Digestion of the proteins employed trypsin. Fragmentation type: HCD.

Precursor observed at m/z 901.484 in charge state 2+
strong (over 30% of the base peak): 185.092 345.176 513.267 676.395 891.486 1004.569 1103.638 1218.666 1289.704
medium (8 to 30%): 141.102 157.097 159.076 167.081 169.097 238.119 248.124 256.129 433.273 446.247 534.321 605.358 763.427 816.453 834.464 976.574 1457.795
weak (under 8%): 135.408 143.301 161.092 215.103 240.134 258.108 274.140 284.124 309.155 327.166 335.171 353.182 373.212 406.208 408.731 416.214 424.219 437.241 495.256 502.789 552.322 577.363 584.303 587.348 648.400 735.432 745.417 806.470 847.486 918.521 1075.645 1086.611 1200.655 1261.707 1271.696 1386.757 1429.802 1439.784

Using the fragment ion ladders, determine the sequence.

At charge 2+, a precursor m/z of 901.484 gives a neutral mass of 1800.953 Da.

y ions, from the C-terminus, starting at water plus a proton (19.018):
y2 161.092: +142.074 = perhaps A + A
y3 248.124: +87.032 = S
y4 345.176: +97.052 = P
y5 416.214: +71.038 = A
y6 513.267: +97.053 = P
y7 584.303: +71.036 = A
The whole peptide (MH+) lies 1217.66 above the last y ion, matching a gap (residues unknown)

We read the b series from the N-terminus, starting from a proton (1.007):
b1 433.273: +432.266 = Q with the terminal +304.21
b2 534.321: +101.048 = T
b3 605.358: +71.037 = A
b4 676.395: +71.037 = A
b5 763.427: +87.032 = S
b6 834.464: +71.037 = A
b7 891.486: +57.022 = G
b8 1004.569: +113.083 = L/I
b9 1103.638: +99.069 = V
b10 1218.666: +115.028 = D
b11 1289.704: +71.038 = A
b12 1386.757: +97.053 = P
b13 1457.795: +71.038 = A

Combined: (tmtpro)-QTAASAGLVDAPAPS[142.074 Da]. These steps give only the mass of each gap. L is written for L/I.

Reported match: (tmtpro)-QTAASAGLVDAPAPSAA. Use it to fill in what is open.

142.074: AA, 142.074 by calculation
Peptide mass: 1800.954 Da (calculated).

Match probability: 99%
Ion assignments: y4 (345.176), b10 (1218.666), b7 (891.486), b11 (1289.704), b8 (1004.569), int. PS (185.092), b9 (1103.638), b4 (676.395), y6 (513.267), int. APS-H2O (238.119), b6 (834.464), b13 (1457.795), b5 (763.427), b3 (605.358), int. APS (256.129), int. PS-CO (157.097), int. PS-H2O (167.081), b1 (433.273), int. AP (169.097), y3 (248.124), b2 (534.321), int. AS (159.076), a8 (976.574), b6-H2O (816.453), int. AP-CO (141.102), y4-H2O (327.166), b5-H2O (745.417), int. PAPSA (424.219), b12 (1386.757), y2 (161.092), y7 (584.303), int. PAPS (353.182), y5 (416.214), a13 (1429.802), a6 (806.470), int. APA (240.134), b10-H2O (1200.655), int. DAP (284.124), a11 (1261.707), b13-H2O (1439.784), b9-NH3 (1086.611), a3 (577.363), b11-H2O (1271.696), a4 (648.400), y6-H2O (495.256), a9 (1075.645), a5 (735.432), b3-H2O (587.348), int. VD (215.103)